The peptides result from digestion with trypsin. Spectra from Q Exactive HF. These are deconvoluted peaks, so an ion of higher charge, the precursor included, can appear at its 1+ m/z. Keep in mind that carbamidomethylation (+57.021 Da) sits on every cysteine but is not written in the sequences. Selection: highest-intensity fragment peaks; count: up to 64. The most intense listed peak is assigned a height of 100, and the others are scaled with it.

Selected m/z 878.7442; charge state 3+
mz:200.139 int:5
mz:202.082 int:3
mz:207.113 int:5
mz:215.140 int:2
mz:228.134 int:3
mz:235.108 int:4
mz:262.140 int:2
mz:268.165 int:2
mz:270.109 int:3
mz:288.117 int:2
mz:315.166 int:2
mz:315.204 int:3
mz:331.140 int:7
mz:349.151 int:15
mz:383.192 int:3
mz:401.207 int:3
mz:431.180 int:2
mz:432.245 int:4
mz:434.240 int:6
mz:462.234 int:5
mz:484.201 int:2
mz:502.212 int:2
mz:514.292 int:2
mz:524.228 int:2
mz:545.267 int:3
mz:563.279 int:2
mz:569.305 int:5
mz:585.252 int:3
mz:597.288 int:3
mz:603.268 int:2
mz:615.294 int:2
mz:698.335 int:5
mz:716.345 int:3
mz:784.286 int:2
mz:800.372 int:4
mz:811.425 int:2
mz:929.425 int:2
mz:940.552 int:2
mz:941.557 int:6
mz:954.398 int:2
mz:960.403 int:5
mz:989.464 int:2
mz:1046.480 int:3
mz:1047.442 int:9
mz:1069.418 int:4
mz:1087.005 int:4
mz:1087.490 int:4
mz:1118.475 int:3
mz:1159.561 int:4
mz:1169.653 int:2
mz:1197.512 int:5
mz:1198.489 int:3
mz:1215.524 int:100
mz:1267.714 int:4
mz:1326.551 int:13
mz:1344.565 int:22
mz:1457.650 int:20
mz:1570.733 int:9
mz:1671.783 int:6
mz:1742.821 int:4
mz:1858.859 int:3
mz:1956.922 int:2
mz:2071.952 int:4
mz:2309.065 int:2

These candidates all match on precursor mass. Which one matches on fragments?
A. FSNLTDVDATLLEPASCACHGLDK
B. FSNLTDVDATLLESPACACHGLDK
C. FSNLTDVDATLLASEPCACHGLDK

Option A. Matched b and y ions stand at 21 for A, 19 for B and 18 for C.

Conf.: confident, 99%
Assigned peaks:
y2+ +DK: 262.140
y4+ +GL: 432.245
y5+ +H: 569.305
y7+ +AC: 800.372
y8+ +C: 960.403
y9+ +S: 1047.442
y10+ +A: 1118.475
y11+ +P: 1215.524
y12+ +E: 1344.565
y13+ +L: 1457.650
y14+ +L: 1570.733
y15+ +T: 1671.783
y16+ +A: 1742.821
y17++ +D: 929.425
y18+ +V: 1956.922
y19+ +D: 2071.952
y20++ +T: 1087.005
b2+ +FS: 235.108
b3+ +N: 349.151
b4+ +L: 462.234
b5+ +T: 563.279
y11-H2O+: 1197.512
y11-NH3+: 1198.489
y12-H2O+: 1326.551
b3-H2O+: 331.140
b5-H2O+: 545.267
b10-H2O+: 1046.480
b11-H2O+: 1159.561
a2+: 207.113
a4+: 434.240
NL-CO internal: 200.139
SN internal: 202.082
LT internal: 215.140
NL internal: 228.134
DAT-H2O internal: 270.109
DAT internal: 288.117
SNL internal: 315.166
TDVD internal: 431.180